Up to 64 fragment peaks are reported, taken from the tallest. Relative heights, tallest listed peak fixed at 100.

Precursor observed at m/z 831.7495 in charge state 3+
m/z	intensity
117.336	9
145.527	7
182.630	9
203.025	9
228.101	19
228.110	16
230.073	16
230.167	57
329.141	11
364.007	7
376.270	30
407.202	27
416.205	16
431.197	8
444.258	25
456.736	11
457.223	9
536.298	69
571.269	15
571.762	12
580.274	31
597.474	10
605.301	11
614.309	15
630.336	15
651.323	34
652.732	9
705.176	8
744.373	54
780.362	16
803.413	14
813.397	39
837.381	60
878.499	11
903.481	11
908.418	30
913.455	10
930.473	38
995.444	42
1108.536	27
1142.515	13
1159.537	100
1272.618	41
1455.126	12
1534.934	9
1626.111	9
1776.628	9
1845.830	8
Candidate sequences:
- (+229.16)-VDWNSVNDLILSAGEDC(+57.02)K(+229.16) | 0.99
Elemental formula: C102[13C]8H175N25[15N]2O36S
Theoretical neutral mass: 2492.2623 Da
Explained intensity: 68%
Bond coverage: 14 of 17
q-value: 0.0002
Taxon: Mus musculus
Observed mass: 2492.227 Da
Residues the ladder does not order: V1-D2, S5-V6, N7-D8
Marked peaks: 376.270 -> y(1), 536.298 -> y(2), 651.323 -> y(3), 780.362 -> y(4), 837.381 -> y(5), 908.418 -> y(6), 995.444 -> y(7), 1108.536 -> y(8), 444.258 -> b(2), 630.336 -> b(3), 744.373 -> b(4), 930.473 -> b(6), 1159.537 -> b(8), 1272.618 -> b(9), 813.397 -> b(5)-H2O, 913.455 -> b(6)-NH3, 1142.515 -> b(8)-NH3, 230.073 -> ND internal, 329.141 -> VND internal, 230.167 -> whole tag

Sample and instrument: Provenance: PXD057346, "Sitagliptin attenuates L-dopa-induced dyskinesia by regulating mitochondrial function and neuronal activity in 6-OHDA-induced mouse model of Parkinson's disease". Species sampled: Mus musculus. The sample: run type: fraction series; material: striatum; mixed conditions: vehicle + L-dopa and sitagliptin + L-dopa; fraction: fraction 03. The enzyme used for digestion was trypsin. Spectra were acquired by HCD fragmentation; the instrument was Orbitrap Exploris 240.